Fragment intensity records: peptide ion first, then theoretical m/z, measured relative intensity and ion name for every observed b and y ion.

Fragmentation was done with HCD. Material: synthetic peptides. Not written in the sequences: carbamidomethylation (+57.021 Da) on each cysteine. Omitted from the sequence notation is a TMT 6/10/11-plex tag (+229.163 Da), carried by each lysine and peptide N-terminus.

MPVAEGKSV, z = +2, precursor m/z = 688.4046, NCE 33
mz: 361.211, int: 1000 <b1>
mz: 458.263, int: 30 <b2>
mz: 508.303, int: 140 <y8(2+)>
mz: 557.332, int: 60 <b3>
mz: 562.376, int: 20 <y3>
mz: 586.349, int: 100 <b7(2+)>
mz: 619.398, int: 150 <y4>
mz: 628.369, int: 50 <b4>
mz: 629.865, int: 90 <b8(2+)>
mz: 748.440, int: 90 <y5>
mz: 757.412, int: 80 <b5>
mz: 819.477, int: 130 <y6>
mz: 918.546, int: 30 <y7>
mz: 1015.599, int: 710 <y8>

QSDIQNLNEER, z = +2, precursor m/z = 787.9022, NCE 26
mz: 175.119, int: 460 <y1>
mz: 304.162, int: 500 <y2>
mz: 358.229, int: 380 <b1>
mz: 433.204, int: 40 <y3>
mz: 445.261, int: 100 <b2>
mz: 547.247, int: 60 <y4>
mz: 560.288, int: 1000 <b3>
mz: 660.331, int: 60 <y5>
mz: 673.372, int: 190 <b4>
mz: 774.374, int: 90 <y6>
mz: 801.430, int: 180 <b5>
mz: 902.433, int: 110 <y7>
mz: 915.473, int: 150 <b6>
mz: 1015.517, int: 650 <y8>
mz: 1028.557, int: 150 <b7>
mz: 1130.544, int: 70 <y9>
mz: 1142.600, int: 70 <b8>
mz: 1217.576, int: 250 <y10>
mz: 1271.643, int: 240 <b9>
mz: 1400.686, int: 210 <b10>

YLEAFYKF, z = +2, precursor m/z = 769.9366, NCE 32
mz: 166.086, int: 70 <y1>
mz: 393.234, int: 600 <b1>
mz: 506.318, int: 480 <b2>
mz: 523.344, int: 280 <y2>
mz: 635.360, int: 640 <b3>
mz: 686.407, int: 460 <y3>
mz: 687.397, int: 1000 <b7(2+)>
mz: 706.397, int: 500 <b4>
mz: 833.476, int: 420 <y4>
mz: 853.466, int: 480 <b5>
mz: 904.513, int: 550 <y5>
mz: 1016.529, int: 310 <b6>
mz: 1033.556, int: 560 <y6>
mz: 1146.640, int: 630 <y7>

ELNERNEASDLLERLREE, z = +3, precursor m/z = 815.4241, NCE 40
mz: 148.060, int: 50 <y1>
mz: 351.698, int: 130 <y5(2+)>
mz: 359.213, int: 370 <b1>
mz: 433.204, int: 120 <y3>
mz: 436.245, int: 150 <b5(2+)>
mz: 472.297, int: 200 <b2>
mz: 493.267, int: 50 <b6(2+)>
mz: 529.304, int: 560 <y8(2+)>
mz: 546.288, int: 190 <y4>
mz: 557.788, int: 180 <b7(2+)>
mz: 586.340, int: 310 <b3>
mz: 593.307, int: 60 <b8(2+)>
mz: 636.823, int: 50 <b9(2+)>
mz: 665.852, int: 40 <y11(2+)>
mz: 694.336, int: 1000 <b10(2+)>
mz: 702.389, int: 110 <y5>
mz: 715.382, int: 290 <b4>
mz: 750.878, int: 190 <b11(2+)>
mz: 787.394, int: 40 <y13(2+)>
mz: 807.420, int: 120 <b12(2+)>
mz: 871.942, int: 130 <b13(2+)>
mz: 985.526, int: 60 <b6>
mz: 1057.600, int: 110 <y8>
mz: 1114.569, int: 90 <b7>
mz: 1387.665, int: 50 <b10>

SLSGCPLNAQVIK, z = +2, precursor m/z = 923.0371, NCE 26
mz: 317.202, int: 210 <b1>
mz: 376.276, int: 1000 <y1>
mz: 430.286, int: 340 <b2>
mz: 489.360, int: 550 <y2>
mz: 517.318, int: 320 <b3>
mz: 556.355, int: 50 <y8(2+)>
mz: 574.340, int: 160 <b4>
mz: 588.428, int: 290 <y3>
mz: 636.371, int: 30 <y9(2+)>
mz: 716.487, int: 230 <y4>
mz: 734.370, int: 930 <b5>
mz: 764.940, int: 40 <y12(2+)>
mz: 787.524, int: 250 <y5>
mz: 831.423, int: 30 <b6>
mz: 901.567, int: 250 <y6>
mz: 944.507, int: 230 <b7>
mz: 1014.651, int: 50 <y7>
mz: 1058.550, int: 240 <b8>
mz: 1111.704, int: 820 <y8>
mz: 1129.587, int: 220 <b9>
mz: 1257.646, int: 230 <b10>
mz: 1271.734, int: 80 <y9>
mz: 1328.756, int: 240 <y10>
mz: 1356.714, int: 310 <b11>
mz: 1415.788, int: 240 <y11>
mz: 1469.798, int: 380 <b12>
mz: 1528.872, int: 100 <y12>

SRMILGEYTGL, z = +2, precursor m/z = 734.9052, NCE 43
mz: 132.102, int: 310 <y1>
mz: 189.123, int: 370 <y2>
mz: 290.171, int: 110 <y3>
mz: 317.202, int: 130 <b1>
mz: 415.760, int: 80 <b5(2+)>
mz: 444.270, int: 250 <b6(2+)>
mz: 473.303, int: 150 <b2>
mz: 508.792, int: 1000 <b7(2+)>
mz: 590.323, int: 150 <b8(2+)>
mz: 604.344, int: 70 <b3>
mz: 640.847, int: 40 <b9(2+)>
mz: 717.428, int: 90 <b4>
mz: 830.512, int: 70 <b5>
mz: 887.533, int: 160 <b6>
mz: 1016.576, int: 500 <b7>
mz: 1179.639, int: 20 <b8>